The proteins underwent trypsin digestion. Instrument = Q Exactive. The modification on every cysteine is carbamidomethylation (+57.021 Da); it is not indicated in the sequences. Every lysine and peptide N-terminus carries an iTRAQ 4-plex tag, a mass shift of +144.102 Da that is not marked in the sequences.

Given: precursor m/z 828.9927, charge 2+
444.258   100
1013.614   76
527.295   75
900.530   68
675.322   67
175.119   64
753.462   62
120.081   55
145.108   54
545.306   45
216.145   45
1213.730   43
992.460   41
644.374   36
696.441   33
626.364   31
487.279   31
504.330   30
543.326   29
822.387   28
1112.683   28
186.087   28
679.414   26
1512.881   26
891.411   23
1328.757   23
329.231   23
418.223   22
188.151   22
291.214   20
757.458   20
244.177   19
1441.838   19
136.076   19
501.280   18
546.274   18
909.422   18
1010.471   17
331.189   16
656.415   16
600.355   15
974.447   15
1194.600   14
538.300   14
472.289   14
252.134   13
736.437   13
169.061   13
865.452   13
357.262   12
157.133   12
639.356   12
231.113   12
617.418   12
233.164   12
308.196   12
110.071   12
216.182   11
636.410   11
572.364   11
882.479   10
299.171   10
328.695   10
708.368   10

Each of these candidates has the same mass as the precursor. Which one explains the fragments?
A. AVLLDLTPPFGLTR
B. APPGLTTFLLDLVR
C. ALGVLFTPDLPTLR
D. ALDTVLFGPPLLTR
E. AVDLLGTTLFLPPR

ALDTVLFGPPLLTR, option D.

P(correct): 99%
Fragment assignments: 175.119 y1; 696.441 y6; 753.462 y7; 900.530 y8; 1013.614 y9; 1112.683 y10; 1213.730 y11; 1328.757 y12; 1441.838 y13; 216.145 b1; 329.231 b2; 444.258 b3; 545.306 b4; 644.374 b5; 757.458 b6; 679.414 y6-17; 736.437 y7-17; 527.295 b4-18; 626.364 b5-18; 188.151 a1; 252.134 int(GPP); 308.196 int(PPL); 120.081 immonium F; 145.108 tag ion